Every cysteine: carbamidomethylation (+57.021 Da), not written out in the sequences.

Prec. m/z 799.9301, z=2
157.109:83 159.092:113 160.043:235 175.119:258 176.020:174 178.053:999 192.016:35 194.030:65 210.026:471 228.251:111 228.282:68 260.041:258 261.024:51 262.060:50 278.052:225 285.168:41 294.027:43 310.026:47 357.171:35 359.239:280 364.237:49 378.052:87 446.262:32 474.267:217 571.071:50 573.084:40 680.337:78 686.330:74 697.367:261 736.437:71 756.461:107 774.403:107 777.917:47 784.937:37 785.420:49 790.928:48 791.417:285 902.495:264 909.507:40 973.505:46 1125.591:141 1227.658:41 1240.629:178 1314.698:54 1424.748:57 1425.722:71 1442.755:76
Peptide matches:
#1 RQSEVPELSVTTPR: high
Mods: none
Explained intensity: 32%
Neutral mass: 1597.846 Da
What each peak is: {"y1": 175.119, "y4": 474.267, "y8": 902.495, "y11": 1227.658, "y12": 1314.698, "y13": 1442.755, "b2": 285.168, "b6": 697.367, "b10": 1125.591, "b13": 1424.748, "y1-H2O": 157.109, "y13-NH3": 1425.722, "b6-NH3": 680.337, "parent-H2O²⁺": 790.928, "parent-NH3²⁺": 791.417}

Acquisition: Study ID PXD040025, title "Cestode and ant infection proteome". Sample source (organism): Temnothorax nylanderi. Protease for the digest: trypsin. MS2 spectra: HCD, acquired on Q Exactive HF.